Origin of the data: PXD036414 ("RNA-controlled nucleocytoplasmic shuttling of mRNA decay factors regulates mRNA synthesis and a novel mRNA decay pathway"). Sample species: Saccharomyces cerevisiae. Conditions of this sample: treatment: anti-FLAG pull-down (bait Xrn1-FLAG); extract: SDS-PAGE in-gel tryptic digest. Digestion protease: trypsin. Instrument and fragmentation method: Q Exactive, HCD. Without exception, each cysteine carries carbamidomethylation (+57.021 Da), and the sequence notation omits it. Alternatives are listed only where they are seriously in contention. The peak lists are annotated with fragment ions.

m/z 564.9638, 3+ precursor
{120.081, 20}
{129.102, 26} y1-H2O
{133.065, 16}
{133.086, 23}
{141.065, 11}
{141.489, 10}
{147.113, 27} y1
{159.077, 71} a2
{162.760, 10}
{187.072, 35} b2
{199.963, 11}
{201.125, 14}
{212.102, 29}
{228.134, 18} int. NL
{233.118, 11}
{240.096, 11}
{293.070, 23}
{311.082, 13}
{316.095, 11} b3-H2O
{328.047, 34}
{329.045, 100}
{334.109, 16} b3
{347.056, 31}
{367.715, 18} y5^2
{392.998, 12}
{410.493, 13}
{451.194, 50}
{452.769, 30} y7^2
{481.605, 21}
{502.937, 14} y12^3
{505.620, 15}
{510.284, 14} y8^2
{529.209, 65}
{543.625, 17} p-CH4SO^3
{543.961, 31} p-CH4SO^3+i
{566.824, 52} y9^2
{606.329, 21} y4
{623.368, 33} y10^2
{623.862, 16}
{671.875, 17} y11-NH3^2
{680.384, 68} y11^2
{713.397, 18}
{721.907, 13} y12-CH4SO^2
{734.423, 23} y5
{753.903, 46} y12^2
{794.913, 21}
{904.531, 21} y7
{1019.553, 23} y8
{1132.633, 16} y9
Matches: {"DAM[Oxidation]NLLDGIKQW[Dioxidation]LK": 0.85}
Error: +8.4 ppm
Share of listed intensity explained: 53%
Species: Saccharomyces cerevisiae
Stretches of unproven order: D1-A2, G8-I9, Q11-L13